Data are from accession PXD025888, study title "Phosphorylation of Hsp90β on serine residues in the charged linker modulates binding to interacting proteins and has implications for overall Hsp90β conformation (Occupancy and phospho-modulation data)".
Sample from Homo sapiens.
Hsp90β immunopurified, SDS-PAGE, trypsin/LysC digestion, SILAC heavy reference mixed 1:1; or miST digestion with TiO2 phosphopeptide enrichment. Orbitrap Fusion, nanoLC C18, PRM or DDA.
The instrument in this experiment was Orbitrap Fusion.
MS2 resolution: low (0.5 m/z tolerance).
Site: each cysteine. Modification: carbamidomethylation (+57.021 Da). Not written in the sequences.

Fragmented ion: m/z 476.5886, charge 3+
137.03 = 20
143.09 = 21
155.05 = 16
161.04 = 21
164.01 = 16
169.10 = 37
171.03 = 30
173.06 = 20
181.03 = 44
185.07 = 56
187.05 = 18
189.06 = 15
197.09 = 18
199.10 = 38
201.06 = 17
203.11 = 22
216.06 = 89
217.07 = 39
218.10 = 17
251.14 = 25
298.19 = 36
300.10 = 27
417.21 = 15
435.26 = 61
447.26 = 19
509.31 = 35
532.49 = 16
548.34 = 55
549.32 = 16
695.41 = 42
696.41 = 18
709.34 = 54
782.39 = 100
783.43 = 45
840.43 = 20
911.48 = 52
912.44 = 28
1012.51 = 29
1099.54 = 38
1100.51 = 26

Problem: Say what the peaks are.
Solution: y1 = 185.07, b2 = 216.06, y2 = 298.19, y3-H2O = 417.21, y3 = 435.26, y7-H2O++ = 447.26, y4 = 548.34, y4 isotope = 549.32, y5 = 695.41, y5 isotope = 696.41, y6 = 782.39, y6 isotope = 783.43, y7 = 911.48, y7 isotope = 912.44, y8 = 1012.51, y9 = 1099.54, y9 isotope = 1100.51

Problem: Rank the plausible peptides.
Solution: SQISTESFLHLR[+10.0083]
Confidence in the match: almost certain

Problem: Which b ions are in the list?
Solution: b2.